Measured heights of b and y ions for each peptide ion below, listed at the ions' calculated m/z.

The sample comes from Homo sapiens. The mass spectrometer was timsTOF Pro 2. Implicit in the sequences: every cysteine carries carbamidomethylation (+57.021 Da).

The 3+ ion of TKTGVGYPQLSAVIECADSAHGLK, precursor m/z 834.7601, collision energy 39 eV
BEGIN PEAKS
317.218:56% [y3]
331.198:12% [b3]
399.709:100% [y8++]
454.277:58% [y4]
466.745:80% [b9++]
479.724:76% [y9++]
525.314:32% [y5]
600.788:40% [y11++]
602.322:40% [b12++]
612.346:60% [y6]
650.322:45% [y12++]
651.856:30% [b13++]
707.372:60% [b7]
727.373:69% [y7]
729.356:77% [y14++]
798.410:80% [y8]
804.425:61% [b8]
898.454:69% [y17++]
932.484:75% [b9]
958.441:15% [y9]
1045.568:44% [b10]
1086.541:16% [y21++]
1087.484:12% [y10]
1132.600:39% [b11]
1178.584:65% [b23++]
1200.568:75% [y11]
1203.637:38% [b12]
1299.636:54% [y12]
1302.705:14% [b13]
1415.789:44% [b14]
1457.705:16% [y14]
END PEAKS

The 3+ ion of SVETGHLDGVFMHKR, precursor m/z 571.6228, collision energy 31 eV
BEGIN PEAKS
303.214:28% [y2]
316.150:19% [b3]
359.694:96% [y5++]
409.229:22% [y6++]
437.739:8% [y7++]
440.273:88% [y3]
474.219:26% [b5]
495.253:29% [y8++]
498.243:38% [b10++]
551.795:53% [y9++]
571.313:100% [y4]
611.278:44% [b6]
620.324:20% [y10++]
648.835:68% [y11++]
699.359:51% [y12++]
718.382:86% [y5]
724.362:8% [b7]
763.880:93% [y13++]
817.450:8% [y6]
839.389:31% [b8]
874.472:26% [y7]
896.411:41% [b9]
989.499:86% [y8]
995.479:21% [b10]
1102.583:26% [y9]
1142.548:35% [b11]
1296.663:24% [y11]
END PEAKS

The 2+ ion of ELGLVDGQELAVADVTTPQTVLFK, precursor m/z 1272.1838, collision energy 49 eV
BEGIN PEAKS
294.181:15% [y2]
407.265:71% [y3]
413.239:69% [b4]
506.334:97% [y4]
512.308:34% [b5]
812.415:47% [b8]
832.493:62% [y7]
933.540:99% [y8]
941.457:69% [b9]
1034.588:100% [y9]
1054.542:84% [b10]
1125.579:46% [b11]
1133.656:51% [y10]
1224.647:63% [b12]
1248.683:72% [y11]
1295.684:32% [b13]
1319.721:16% [y12]
1418.789:69% [y13]
1489.826:19% [y14]
1602.910:71% [y15]
1610.827:15% [b16]
END PEAKS

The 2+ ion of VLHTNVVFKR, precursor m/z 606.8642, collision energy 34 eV
BEGIN PEAKS
350.219:44% [b3]
450.282:17% [y3]
549.351:90% [y4]
648.419:51% [y5]
664.378:92% [b6]
762.462:47% [y6]
763.446:13% [b7]
863.510:100% [y7]
1000.569:40% [y8]
END PEAKS

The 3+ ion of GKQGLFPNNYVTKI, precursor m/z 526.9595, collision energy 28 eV
BEGIN PEAKS
314.182:22% [b3]
361.245:100% [y3]
484.288:46% [b5]
623.376:89% [y5]
631.356:52% [b6]
END PEAKS

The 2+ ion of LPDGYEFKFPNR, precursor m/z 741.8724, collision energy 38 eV
BEGIN PEAKS
175.119:14% [y1]
289.162:17% [y2]
326.171:17% [b3]
383.193:9% [b4]
386.215:66% [y3]
533.283:100% [y4]
546.256:7% [b5]
661.378:37% [y5]
675.298:27% [b6]
808.446:27% [y6]
822.367:6% [b7]
937.489:19% [y7]
950.462:14% [b8]
1097.530:15% [b9]
1100.552:13% [y8]
1157.574:21% [y9]
1194.583:3% [b10]
1272.601:26% [y10]
1308.626:10% [b11]
1369.654:18% [y11]
END PEAKS

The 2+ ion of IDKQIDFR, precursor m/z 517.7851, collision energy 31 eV
BEGIN PEAKS
322.187:100% [y2]
357.213:23% [b3]
437.214:43% [y3]
485.272:37% [b4]
550.298:58% [y4]
678.357:80% [y5]
713.383:18% [b6]
806.452:12% [y6]
921.479:26% [y7]
END PEAKS